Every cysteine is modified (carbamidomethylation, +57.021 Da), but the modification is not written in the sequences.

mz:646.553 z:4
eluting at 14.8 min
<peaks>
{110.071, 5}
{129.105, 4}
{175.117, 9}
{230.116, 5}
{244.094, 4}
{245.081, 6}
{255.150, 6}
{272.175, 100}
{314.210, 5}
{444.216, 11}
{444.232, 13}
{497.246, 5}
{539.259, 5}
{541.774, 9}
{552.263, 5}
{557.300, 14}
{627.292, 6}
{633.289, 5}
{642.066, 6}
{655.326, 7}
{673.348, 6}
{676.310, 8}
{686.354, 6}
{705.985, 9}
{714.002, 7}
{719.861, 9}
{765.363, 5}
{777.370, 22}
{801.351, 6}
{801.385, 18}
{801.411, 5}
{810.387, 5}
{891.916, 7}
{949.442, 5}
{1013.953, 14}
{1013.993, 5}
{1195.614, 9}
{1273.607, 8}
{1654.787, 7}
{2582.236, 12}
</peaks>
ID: KDTQTVHSNALNEDTQDELGDPR - 99%
Modified residues: none
Backbone bonds with an ion: 13 of 22
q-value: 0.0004
Neutral mass: 2582.183 Da
Order taken from the database: K1-V6, H7-A10, G20-D21
Ion assignments: 110.071 [H immonium], 175.117 [y1], 230.116 [internal TQ], 244.094 [internal NE], 255.150 [y2-NH3], 272.175 [y2], 444.216 [y4], 497.246 [b9-H2O++], 541.774 [b10++], 552.263 [b15+++], 557.300 [y5], 633.289 [b17+++], 642.066 [precursor-H2O++++], 655.326 [b12++], 673.348 [b6], 676.310 [b18+++], 686.354 [y6], 714.002 [b19+++], 719.861 [b13++], 777.370 [b14++], 801.385 [y7], 891.916 [b16++], 949.442 [b17++], 1013.953 [b18++], 1195.614 [b11], 1654.787 [b15]

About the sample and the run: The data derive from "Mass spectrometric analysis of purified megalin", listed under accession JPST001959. In terms of species, the sample is from Rattus rattus. Conditions of this sample: extract: purified megalin with co-purified proteins. Digestion protease: trypsin. Acquisition instrument: TripleTOF 5600.